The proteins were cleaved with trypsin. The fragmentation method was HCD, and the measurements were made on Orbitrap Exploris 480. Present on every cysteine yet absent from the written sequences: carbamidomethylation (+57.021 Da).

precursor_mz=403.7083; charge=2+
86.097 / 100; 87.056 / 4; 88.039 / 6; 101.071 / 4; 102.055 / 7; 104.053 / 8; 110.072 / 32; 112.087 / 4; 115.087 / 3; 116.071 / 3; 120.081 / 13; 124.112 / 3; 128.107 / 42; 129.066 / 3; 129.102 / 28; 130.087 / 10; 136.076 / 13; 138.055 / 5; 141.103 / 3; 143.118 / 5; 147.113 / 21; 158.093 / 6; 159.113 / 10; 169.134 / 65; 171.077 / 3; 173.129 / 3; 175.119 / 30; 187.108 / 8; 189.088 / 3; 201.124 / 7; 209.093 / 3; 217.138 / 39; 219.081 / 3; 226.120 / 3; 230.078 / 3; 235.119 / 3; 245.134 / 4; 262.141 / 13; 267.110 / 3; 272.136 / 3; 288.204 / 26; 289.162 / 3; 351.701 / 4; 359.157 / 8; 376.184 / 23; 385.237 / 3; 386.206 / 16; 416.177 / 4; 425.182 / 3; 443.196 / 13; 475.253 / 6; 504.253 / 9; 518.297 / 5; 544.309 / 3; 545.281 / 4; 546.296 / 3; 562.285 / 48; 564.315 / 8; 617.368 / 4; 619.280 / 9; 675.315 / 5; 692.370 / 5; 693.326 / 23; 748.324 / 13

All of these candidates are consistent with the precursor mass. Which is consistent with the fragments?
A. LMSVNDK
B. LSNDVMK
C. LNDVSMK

A, peptide LMSVNDK. Tally of matched b and y ions: 8 for A, 3 for B and 2 for C.

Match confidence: 0.99
Annotated peaks:
- y1, 147.113
- y2, 262.141
- y3, 376.184
- y4, 475.253
- y5, 562.285
- y6, 693.326
- b2, 245.134
- b5, 545.281
- y1-H2O, 129.102
- y1-NH3, 130.087
- y3-NH3, 359.157
- y6-H2O, 675.315
- a2, 217.138
- internal SV-CO, 159.113
- internal SV, 187.108
- internal MS, 219.081
- internal ND, 230.078
- internal SVND, 416.177
- immonium L/I, 86.097
- immonium N, 87.056
- immonium D, 88.039
- immonium M, 104.053